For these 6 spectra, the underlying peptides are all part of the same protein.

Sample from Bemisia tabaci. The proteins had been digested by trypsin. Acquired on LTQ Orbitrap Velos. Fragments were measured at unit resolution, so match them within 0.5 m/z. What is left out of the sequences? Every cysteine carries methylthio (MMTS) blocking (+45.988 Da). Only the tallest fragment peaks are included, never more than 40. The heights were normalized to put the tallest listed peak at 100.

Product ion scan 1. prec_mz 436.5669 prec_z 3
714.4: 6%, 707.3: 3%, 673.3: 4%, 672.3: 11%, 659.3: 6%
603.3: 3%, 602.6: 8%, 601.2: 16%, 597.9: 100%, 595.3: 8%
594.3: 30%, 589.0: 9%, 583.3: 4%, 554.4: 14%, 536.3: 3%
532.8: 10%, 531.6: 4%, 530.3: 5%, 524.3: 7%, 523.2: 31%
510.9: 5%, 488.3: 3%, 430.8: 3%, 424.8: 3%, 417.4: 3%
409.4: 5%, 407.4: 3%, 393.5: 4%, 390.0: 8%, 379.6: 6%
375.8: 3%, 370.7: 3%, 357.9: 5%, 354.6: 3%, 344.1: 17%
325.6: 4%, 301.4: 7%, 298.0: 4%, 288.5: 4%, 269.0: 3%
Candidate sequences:
- ISREDLANYVK	0.90
Peak assignments:
  597.9 y10 2+
  523.2 y4
  594.3 y5
  601.2 b5
  554.4 y9 2+
  589.0 y10-H2O 2+
  595.3 y5 M+1
  524.3 y4 M+1
  714.4 b6
  583.3 b5-H2O
  707.3 y6

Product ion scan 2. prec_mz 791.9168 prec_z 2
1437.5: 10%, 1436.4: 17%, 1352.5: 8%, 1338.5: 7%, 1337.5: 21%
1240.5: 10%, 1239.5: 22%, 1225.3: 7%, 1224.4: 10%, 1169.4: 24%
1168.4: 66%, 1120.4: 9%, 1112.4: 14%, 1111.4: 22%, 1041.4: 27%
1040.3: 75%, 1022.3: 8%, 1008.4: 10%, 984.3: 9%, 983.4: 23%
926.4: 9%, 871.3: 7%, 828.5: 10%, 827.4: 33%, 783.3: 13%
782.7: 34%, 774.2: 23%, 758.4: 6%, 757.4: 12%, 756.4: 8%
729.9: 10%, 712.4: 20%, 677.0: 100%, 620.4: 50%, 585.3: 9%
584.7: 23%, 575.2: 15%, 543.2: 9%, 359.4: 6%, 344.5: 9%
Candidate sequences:
- MVLAGAGGVDHSEIVK	0.99
Peak assignments:
  677.0 y14 2+
  1040.3 y10
  1168.4 y12
  620.4 y13 2+
  782.7 p-H2O 2+
  827.4 y7
  1041.4 y10 M+1
  1169.4 y12 M+1
  983.4 y9
  584.7 y12 2+
  1239.5 y13
  1111.4 y11
  1337.5 b14
  712.4 y6
  575.2 y5
  1112.4 y11 M+1
  1240.5 y13 M+1
  828.5 y7 M+1
  1008.4 b11
  1224.4 b13
  926.4 y8
  543.2 b6
  984.3 y9 M+1
  756.4 b9
  1352.5 y14
  1022.3 y10-H2O
  1225.3 b13 M+1
  871.3 b10
  1338.5 b14 M+1

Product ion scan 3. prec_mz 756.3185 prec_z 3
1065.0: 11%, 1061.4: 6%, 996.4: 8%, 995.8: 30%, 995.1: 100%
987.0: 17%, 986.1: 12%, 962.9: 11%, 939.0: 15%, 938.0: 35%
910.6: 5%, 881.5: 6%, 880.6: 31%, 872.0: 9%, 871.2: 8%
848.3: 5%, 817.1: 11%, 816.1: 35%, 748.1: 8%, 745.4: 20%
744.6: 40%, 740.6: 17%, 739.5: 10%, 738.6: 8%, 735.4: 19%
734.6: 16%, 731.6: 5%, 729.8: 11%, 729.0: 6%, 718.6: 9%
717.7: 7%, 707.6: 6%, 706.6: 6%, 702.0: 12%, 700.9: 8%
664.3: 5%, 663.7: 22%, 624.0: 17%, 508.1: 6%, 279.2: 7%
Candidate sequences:
- CENDENNGVAHFLEHM[Oxidation]AFK	0.99
Peak assignments:
  995.1 y17 2+
  938.0 y16 2+
  816.1 y14 2+
  880.6 y15 2+
  663.7 y17 3+
  624.0 y10 2+
  702.0 y12 2+
  986.1 y17-H2O 2+
  279.2 b2
  1061.4 b18 2+
  508.1 b4
  664.3 y11-H2O 2+
  848.3 b7-NH3

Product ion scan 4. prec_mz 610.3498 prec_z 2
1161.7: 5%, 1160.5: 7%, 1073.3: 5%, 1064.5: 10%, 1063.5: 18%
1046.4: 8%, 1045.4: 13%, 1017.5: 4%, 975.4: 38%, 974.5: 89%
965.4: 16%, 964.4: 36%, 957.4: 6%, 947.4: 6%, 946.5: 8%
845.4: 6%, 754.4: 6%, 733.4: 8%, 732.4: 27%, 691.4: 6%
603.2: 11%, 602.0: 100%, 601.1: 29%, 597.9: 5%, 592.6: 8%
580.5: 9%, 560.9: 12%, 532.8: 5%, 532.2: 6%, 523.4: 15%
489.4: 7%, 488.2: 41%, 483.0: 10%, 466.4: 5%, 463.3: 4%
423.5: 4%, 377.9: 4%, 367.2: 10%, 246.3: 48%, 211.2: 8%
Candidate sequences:
- RVPIHELEAR	0.99
Peak assignments:
  974.5 b8
  246.3 y2
  488.2 y4
  975.4 b8 M+1
  964.4 y8
  601.1 p-H2O 2+
  732.4 b6
  1063.5 y9
  965.4 y8 M+1
  523.4 b9 2+ or y9-H2O 2+
  1045.4 b9
  603.2 b5
  483.0 y8 2+
  1064.5 y9 M+1
  946.5 y8-H2O or a8
  733.4 b6 M+1
  532.2 y9 2+
  957.4 b8-NH3
  845.4 b7
  754.4 y6
  466.4 b4
  1017.5 a9
  377.9 y6 2+

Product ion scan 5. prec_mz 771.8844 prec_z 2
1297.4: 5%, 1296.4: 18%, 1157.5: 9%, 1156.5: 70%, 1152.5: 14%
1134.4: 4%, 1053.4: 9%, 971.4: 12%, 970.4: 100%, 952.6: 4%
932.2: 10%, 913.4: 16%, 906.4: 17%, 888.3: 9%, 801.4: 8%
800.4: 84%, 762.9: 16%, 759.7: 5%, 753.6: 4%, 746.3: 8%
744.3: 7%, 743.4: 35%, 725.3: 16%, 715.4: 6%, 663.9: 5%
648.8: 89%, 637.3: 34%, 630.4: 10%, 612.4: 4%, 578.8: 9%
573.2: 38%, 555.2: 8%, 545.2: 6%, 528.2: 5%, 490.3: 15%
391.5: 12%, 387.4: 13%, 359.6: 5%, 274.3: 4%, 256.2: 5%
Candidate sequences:
- DTGLWGIYFVTDR	0.99
Peak assignments:
  970.4 y8
  800.4 y6
  1156.5 y9
  573.2 b5
  743.4 b7
  637.3 y5
  906.4 b8
  913.4 y7
  725.3 b7-H2O
  762.9 p-H2O 2+
  490.3 y4
  1152.5 b10
  387.4 b4
  971.4 y8 M+1
  630.4 b6
  888.3 b8-H2O
  578.8 y9 2+
  1053.4 b9
  1157.5 y9 M+1
  801.4 y6 M+1
  555.2 b5-H2O
  744.3 b7 M+1
  545.2 a5
  715.4 a7
  663.9 y11 2+
  256.2 b3-H2O
  274.3 b3
  1134.4 b10-H2O
  612.4 b6-H2O
  952.6 y8-H2O

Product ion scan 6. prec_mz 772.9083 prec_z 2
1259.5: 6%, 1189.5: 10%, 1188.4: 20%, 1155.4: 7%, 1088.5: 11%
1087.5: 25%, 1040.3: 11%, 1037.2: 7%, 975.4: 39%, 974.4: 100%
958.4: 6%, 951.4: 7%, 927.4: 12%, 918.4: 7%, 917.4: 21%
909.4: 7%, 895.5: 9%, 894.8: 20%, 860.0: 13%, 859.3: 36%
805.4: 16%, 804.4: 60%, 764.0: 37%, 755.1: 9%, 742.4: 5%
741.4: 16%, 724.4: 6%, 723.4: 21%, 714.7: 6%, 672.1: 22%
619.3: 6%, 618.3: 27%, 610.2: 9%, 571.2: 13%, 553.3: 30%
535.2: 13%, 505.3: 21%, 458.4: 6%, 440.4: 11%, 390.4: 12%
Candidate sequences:
- SPTATIGLWIDAGSR	0.99
Peak assignments:
  974.4 y9
  804.4 y7
  975.4 y9 M+1
  764.0 p-H2O 2+
  553.3 b6-H2O
  618.3 y6
  1087.5 y10
  723.4 b8-H2O
  917.4 y8
  505.3 y5
  1188.4 y11
  741.4 b8
  805.4 y7 M+1
  571.2 b6
  535.2 y10-H2O 2+
  927.4 b9
  1088.5 y10 M+1
  1040.3 b10
  1189.5 y11 M+1
  610.2 b7-H2O
  918.4 y8 M+1
  1155.4 b11
  909.4 b9-H2O
  458.4 b5
  1259.5 y12
  724.4 b8-H2O M+1
  619.3 y6 M+1
  742.4 b8 M+1

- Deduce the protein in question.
  Mitochondrial-processing peptidase subunit beta (BEMITA_LOCUS2702, A0A9P0C9D3).

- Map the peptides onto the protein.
  SPTATIGLWIDAGSR (64-78), CENDENNGVAHFLEHMAFK (79-97), ISREDLANYVK (209-219), MVLAGAGGVDHSEIVK (227-242), DTGLWGIYFVTDR (347-359), RVPIHELEAR (420-429).

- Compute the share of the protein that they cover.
  In residues: 84 of 477, or 18%.